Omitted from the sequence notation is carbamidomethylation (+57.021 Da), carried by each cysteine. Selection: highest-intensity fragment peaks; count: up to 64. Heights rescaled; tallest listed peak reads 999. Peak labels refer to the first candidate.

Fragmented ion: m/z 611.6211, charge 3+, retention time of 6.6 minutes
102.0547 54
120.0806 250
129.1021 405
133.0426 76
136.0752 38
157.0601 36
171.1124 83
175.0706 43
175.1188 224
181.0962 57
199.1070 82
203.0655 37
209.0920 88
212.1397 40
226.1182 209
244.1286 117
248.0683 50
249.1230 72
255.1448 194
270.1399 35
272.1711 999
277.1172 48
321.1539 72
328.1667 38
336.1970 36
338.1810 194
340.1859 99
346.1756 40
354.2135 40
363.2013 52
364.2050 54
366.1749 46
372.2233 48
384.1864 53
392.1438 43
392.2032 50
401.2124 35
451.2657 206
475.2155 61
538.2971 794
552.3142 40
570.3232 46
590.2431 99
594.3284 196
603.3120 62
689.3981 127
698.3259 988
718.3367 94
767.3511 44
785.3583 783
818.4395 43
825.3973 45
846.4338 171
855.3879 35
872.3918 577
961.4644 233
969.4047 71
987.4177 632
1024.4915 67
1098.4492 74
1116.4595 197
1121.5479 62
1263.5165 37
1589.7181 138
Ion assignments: 102.0547: E immonium, 120.0806: F immonium, 133.0426: C(cam) immonium, 136.0752: Y immonium, 157.0601: internal SS-18, 171.1124: internal PT-28, 175.0706: internal SS, 175.1188: y1, 181.0962: internal PT-18, 199.1070: internal PT, 203.0655: internal DS, 226.1182: b2-18, 244.1286: b2, 248.0683: internal SC, 249.1230: internal TF, 277.1172: internal FE, 321.1539: y2-17, 328.1667: internal PTF-18, 338.1810: y2, 346.1756: internal PTF, 354.2135: b3-18, 372.2233: b3, 392.1438: internal FED, 451.2657: y3, 475.2155: internal PTFE, 538.2971: y4, 552.3142: b5-18, 570.3232: b5, 590.2431: internal PTFED, 698.3259: y5, 767.3511: y6-18, 785.3583: y6, 818.4395: a7, 846.4338: b7, 872.3918: y7, 961.4644: b8, 969.4047: y8-18, 987.4177: y8, 1098.4492: y9-18, 1116.4595: y9, 1263.5165: y10, 1589.7181: y13
Leading candidate: DKKPTFEDSSCSLYR
Assignment confidence: confident, 98%
Calculated mass: 1831.8411 Da
Precursor mass error: +0.2 ppm
Matched intensity: 71%
Bonds covered: 12 of 14
Observed mass: 1831.841 Da
Order not fixed by the main ion series: D1-K2, P4-T5

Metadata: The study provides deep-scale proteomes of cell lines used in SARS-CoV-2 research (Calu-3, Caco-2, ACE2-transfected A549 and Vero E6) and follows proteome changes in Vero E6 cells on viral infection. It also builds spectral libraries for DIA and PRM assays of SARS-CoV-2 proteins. Proteolysis was carried out with trypsin. Data acquired on Orbitrap Fusion Lumos.